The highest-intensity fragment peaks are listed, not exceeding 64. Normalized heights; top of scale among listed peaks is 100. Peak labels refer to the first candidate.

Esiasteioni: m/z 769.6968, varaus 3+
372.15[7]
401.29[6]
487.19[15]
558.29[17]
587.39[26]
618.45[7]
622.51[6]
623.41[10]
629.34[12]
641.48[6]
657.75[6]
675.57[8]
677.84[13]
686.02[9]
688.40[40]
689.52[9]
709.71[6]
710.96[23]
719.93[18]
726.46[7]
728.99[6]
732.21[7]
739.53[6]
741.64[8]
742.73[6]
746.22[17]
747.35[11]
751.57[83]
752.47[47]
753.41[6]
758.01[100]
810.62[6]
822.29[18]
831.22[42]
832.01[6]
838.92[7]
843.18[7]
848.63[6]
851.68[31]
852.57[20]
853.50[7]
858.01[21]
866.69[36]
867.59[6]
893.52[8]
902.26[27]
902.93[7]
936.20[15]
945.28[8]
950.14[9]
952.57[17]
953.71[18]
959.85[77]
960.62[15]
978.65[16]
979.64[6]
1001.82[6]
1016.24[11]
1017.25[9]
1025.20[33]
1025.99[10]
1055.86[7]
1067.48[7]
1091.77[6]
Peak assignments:
372.15  b3-H2O
401.29  y3
487.19  b4-H2O
558.29  b5-H2O
587.39  y4
629.34  b6-H2O
677.84  y11 2+ or y18-H2O 3+
688.40  y5
689.52  y5 13C
719.93  b14-H2O 2+
728.99  b14 2+
746.22  y12 2+
831.22  y14 2+
851.68  y6
852.57  y6 13C
866.69  y15 2+
902.26  y16 2+
952.57  y7
959.85  y17 2+
1016.24  y18-H2O 2+
1025.20  y18 2+
Matches:
- EEMDAAGLHADSQTYTWILR | 99%
Elemental formula: C100H151N27O34S; Calculated monoisotopic mass: 2306.0637 Da; Explained intensity: 45%; Cleavages seen: 11 of 19; Species: Trypanosoma brucei

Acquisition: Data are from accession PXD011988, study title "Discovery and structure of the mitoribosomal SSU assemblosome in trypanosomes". Biological source: Trypanosoma brucei brucei TREU927. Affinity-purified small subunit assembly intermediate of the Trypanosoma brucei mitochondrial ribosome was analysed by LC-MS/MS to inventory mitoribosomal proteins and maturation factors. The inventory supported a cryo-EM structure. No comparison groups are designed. The digestion used trypsin. MS used: LTQ Orbitrap Elite. The fragment scans are low resolution (about ±0.5 m/z).